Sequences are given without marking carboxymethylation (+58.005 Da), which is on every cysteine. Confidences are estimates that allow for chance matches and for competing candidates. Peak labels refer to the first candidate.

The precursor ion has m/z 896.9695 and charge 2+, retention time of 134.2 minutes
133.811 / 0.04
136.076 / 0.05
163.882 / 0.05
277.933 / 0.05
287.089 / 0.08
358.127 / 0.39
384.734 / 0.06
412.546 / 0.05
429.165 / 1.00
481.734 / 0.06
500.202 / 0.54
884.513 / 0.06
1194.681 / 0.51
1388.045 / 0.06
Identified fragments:
ion	m/z
y_8	884.513
y_12	1194.681
b_2 +[+27.9949]-EE	287.089
b_3 +A	358.127
b_4 +A	429.165
b_5 +A	500.202
Assignment: [+27.9949]-EEAAAVPAAAPDDLALLK
P(correct): 40%
Measured neutral mass: 1791.924 Da

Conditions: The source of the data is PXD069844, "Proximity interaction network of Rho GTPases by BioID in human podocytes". The sample comes from Homo sapiens. Experimental condition: material: immortalized podocytes, streptavidin pulldown; treatment: BioID bait Rac1; genotype: wild type. Proteins were digested with trypsin. The instrument was Orbitrap Fusion.